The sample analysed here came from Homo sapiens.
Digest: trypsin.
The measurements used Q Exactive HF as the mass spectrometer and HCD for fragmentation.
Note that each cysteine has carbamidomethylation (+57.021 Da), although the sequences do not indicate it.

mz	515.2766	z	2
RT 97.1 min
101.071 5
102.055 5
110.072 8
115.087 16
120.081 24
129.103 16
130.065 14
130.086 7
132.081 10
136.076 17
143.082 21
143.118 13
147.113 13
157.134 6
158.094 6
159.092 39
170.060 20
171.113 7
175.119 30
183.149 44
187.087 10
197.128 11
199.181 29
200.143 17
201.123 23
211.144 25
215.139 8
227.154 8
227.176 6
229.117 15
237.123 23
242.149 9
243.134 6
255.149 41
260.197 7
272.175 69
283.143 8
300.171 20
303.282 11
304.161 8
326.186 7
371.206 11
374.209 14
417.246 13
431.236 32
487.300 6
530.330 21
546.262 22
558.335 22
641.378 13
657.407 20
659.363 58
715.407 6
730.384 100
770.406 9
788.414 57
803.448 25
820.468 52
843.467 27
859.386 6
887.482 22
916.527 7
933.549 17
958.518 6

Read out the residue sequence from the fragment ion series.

The precursor at m/z 515.2766 with charge 2+ has a neutral mass of 1028.539 Da.

y series, C-terminal residue first, counted from water plus a proton (19.018):
y1 175.119: +156.101 = R
y? 431.236: +256.117 = maybe Q + Q
y? 546.262: +115.026 = D
y? 730.384: +184.122 = a gap that fits A + L/I (order open)
y? 843.467: +113.083 = L/I
Remainder from the last y ion to MH+: 186.08 = W

With a proton (1.007) as the starting point, the b ladder from the N-terminus reads:
b2 300.171: +299.164 = a gap that fits L/I + W (order open)
b3 371.206: +71.035 = A

Across the two ladders, b 371.206 to the complement of y 546.262: 113.09 = L/I

Partial sequence: WLALD(256.117 Da)R. Leu and Ile weigh the same, so both are written L.

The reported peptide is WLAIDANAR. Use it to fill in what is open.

ANA weighs 256.117, for the gap of 256.117.
The whole peptide comes to 1028.540 Da, against 1028.539 measured.

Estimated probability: 99%
Ions assigned: y7 = 730.38 | a2 = 272.18 | imm. W = 159.09 | y4 = 431.24 | y1 = 175.12 | y8 = 843.47 | y5 = 546.26 | b2 = 300.17 | b3 = 371.21 | y1-NH3 = 158.09